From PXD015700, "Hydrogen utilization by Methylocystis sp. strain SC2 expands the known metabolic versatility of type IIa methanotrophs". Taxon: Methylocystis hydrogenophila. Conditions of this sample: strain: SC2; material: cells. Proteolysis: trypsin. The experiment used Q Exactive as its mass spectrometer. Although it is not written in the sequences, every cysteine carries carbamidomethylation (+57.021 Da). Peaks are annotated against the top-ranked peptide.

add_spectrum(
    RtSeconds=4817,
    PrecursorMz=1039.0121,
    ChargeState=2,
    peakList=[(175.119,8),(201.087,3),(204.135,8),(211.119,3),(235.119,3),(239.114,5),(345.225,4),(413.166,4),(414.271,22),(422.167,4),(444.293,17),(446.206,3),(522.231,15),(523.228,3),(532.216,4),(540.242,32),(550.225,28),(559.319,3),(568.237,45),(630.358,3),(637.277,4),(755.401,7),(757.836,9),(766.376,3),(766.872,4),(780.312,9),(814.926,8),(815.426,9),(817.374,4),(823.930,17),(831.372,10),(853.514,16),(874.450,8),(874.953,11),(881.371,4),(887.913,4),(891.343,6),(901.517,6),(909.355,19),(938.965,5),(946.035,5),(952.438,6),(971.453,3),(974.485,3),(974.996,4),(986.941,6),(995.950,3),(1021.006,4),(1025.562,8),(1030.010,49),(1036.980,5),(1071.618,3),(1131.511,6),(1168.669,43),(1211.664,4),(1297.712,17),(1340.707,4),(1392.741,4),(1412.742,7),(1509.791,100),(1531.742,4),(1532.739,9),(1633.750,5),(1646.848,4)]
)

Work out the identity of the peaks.
175.119 -> y1, 345.225 -> y3, 444.293 -> y4, 559.319 -> y5, 630.358 -> y6, 901.517 -> y9, 1071.618 -> y11, 1168.669 -> y12, 1297.712 -> y13, 1412.742 -> y14, 1509.791 -> y15, 755.401 -> y15^2, 1646.848 -> y16, 823.930 -> y16^2, 874.450 -> y17^2, 938.965 -> y18^2, 974.485 -> y19^2, 201.087 -> b2, 568.237 -> b5, 780.312 -> b7, 909.355 -> b8, 532.216 -> b10^2, 1633.750 -> b16, 817.374 -> b16^2, 814.926 -> y16-H2O^2, 413.166 -> b4-H2O, 550.225 -> b5-H2O, 891.343 -> b8-H2O, 540.242 -> a5, 1030.010 -> p-H2O^2, 211.119 -> int. TH-CO, 235.119 -> int. HP, 239.114 -> int. TH, 815.426 -> y16-H2O^2 iso1, 874.953 -> y17^2 iso1

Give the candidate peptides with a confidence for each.
EAETHPDEPGLSALADVVAR (prob. 0.99)

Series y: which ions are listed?
y1, y3, y4, y5, y6, y9, y11, y12, y13, y14, y15, y16, y17, y18 and y19.